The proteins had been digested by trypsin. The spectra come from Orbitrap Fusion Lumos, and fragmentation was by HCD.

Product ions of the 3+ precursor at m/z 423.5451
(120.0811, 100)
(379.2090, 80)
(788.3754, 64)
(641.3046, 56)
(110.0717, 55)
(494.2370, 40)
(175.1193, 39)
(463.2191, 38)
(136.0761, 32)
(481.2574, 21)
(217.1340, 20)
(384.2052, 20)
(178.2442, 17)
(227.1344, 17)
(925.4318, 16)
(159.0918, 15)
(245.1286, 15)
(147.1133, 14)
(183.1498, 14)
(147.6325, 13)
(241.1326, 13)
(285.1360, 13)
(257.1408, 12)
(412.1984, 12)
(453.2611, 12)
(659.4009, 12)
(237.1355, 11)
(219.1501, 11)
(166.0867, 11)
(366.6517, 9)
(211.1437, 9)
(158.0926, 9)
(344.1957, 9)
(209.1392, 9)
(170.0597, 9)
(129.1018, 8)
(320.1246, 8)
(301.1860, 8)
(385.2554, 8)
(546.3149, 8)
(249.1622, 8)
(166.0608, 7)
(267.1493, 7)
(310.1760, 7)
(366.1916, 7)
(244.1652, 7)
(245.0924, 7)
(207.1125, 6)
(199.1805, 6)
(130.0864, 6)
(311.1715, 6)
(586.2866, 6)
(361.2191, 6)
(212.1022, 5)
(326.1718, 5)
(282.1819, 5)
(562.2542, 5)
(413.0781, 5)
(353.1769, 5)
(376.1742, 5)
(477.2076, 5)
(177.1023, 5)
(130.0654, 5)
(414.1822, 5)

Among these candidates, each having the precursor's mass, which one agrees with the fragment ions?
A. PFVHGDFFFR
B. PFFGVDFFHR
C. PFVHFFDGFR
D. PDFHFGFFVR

Choice C (PFVHFFDGFR). The matched b and y ions number 9 for A, 3 for B, 12 for C and 2 for D.

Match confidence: 0.99
Peaks accounted for: 175.1193 is y1, 379.2090 is y3, 494.2370 is y4, 641.3046 is y5, 788.3754 is y6, 925.4318 is y7, 463.2191 is y7^2, 586.2866 is y9^2, 245.1286 is b2, 344.1957 is b3, 481.2574 is b4, 241.1326 is b4^2, 158.0926 is y1-17, 477.2076 is y4-17, 217.1340 is a2, 453.2611 is a4, 209.1392 is internal VH-28, 237.1355 is internal VH, 257.1408 is internal HF-28, 285.1360 is internal HF, 320.1246 is internal FDG, 384.2052 is internal FVH, 110.0717 is immonium H, 120.0811 is immonium F